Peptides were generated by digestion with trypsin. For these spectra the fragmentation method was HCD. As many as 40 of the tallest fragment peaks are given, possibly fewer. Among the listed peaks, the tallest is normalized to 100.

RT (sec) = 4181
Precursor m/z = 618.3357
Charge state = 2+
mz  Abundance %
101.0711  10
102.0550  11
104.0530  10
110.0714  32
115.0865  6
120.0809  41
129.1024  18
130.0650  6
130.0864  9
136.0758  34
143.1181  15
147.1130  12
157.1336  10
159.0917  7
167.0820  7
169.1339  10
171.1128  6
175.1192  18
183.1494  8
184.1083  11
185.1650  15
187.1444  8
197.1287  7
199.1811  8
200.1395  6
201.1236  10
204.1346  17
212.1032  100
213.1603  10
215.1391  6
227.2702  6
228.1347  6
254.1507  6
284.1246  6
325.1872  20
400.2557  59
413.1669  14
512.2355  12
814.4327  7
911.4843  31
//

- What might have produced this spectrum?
  1. PNLPADEVPVGK (confidence 99%)

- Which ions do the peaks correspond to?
  102.0550: Imm-E
129.1024: y1-H2O
130.0864: y1-NH3
147.1130: y1
169.1339: internal-VP-CO
184.1083: a2
197.1287: internal-VP
200.1395: internal-NL-CO
204.1346: y2
212.1032: b2
228.1347: internal-NL
254.1507: internal-PVG
284.1246: internal-PAD
325.1872: b3
400.2557: y4
413.1669: internal-PADE
512.2355: internal-PADEV
814.4327: y8
911.4843: y9